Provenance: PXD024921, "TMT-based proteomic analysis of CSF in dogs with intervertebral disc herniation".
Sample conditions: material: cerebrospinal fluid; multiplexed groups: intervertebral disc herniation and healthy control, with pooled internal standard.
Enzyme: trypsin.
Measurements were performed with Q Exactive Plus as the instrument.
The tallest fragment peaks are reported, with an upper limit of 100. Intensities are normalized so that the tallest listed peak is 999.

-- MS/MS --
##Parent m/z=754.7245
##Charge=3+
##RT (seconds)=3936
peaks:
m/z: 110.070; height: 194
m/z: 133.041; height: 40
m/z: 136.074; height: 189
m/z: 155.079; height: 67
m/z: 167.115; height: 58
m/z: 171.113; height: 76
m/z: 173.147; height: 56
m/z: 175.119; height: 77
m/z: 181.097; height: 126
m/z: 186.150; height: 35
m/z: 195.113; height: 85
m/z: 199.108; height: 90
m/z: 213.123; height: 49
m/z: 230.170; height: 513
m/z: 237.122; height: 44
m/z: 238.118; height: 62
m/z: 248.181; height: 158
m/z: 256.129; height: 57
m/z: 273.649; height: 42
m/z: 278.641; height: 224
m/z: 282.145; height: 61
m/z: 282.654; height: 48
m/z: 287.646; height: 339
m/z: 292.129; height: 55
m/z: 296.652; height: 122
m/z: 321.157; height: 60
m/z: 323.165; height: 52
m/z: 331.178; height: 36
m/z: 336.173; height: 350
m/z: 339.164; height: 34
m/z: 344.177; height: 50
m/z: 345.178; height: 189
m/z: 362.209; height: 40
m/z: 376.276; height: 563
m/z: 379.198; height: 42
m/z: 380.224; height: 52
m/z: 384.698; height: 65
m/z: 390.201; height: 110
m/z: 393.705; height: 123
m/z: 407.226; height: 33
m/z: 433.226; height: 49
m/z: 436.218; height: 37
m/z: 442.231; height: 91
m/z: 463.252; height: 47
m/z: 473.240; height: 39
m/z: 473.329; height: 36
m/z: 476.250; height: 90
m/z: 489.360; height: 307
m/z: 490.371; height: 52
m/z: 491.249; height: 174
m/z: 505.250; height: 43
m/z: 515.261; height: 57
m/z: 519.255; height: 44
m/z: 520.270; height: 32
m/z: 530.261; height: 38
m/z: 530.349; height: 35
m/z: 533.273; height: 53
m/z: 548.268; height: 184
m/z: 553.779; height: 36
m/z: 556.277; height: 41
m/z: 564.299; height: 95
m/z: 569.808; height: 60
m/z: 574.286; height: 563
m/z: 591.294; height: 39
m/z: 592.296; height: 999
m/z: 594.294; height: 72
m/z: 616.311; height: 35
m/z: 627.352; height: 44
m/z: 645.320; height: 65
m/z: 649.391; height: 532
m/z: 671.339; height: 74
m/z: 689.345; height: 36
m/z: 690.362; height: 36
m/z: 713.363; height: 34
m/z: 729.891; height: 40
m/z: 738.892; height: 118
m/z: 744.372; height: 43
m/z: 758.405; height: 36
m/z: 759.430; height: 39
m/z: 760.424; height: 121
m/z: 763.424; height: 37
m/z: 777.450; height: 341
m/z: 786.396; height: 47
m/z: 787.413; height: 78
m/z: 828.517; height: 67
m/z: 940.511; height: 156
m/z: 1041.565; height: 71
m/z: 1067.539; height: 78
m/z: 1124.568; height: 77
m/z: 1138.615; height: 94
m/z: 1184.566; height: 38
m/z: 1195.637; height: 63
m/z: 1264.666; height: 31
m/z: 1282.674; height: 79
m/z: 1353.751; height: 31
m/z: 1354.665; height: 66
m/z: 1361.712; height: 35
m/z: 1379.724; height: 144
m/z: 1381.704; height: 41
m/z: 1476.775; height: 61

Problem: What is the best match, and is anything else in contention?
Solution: {"(tmt)-C(cam)TTPPPPSGPTYQC(cam)LK(tmt)": 0.99}

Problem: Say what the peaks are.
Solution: 376.276 y1; 489.360 y2; 649.391 y3; 777.450 y4; 940.511 y5; 1041.565 y6; 1138.615 y7; 569.808 y7++; 1195.637 y8; 1282.674 y9; 1379.724 y10; 690.362 y10++; 1476.775 y11; 738.892 y11++; 787.413 y12++; 390.201 b1; 491.249 b2; 592.296 b3; 689.345 b4; 786.396 b5; 1067.539 b8; 1124.568 b9; 760.424 y4-NH3; 1264.666 y9-H2O; 1361.712 y10-H2O; 729.891 y11-H2O++; 473.240 b2-H2O; 574.286 b3-H2O; 671.339 b4-H2O; 362.209 a1; 463.252 a2; 564.299 a3; 758.405 a5; 171.113 int TP-CO; 181.097 int TP-H2O; 195.113 int PP; 199.108 int TP; 238.118 int GPT-H2O; 256.129 int GPT; 282.145 int PPS; 292.129 int YQ; 339.164 int PPSG; 379.198 int PPPS; 436.218 int PPPSG; 476.250 int PPPPS; 533.273 int PPPPSG; 136.074 immonium Y; 230.170 intact tag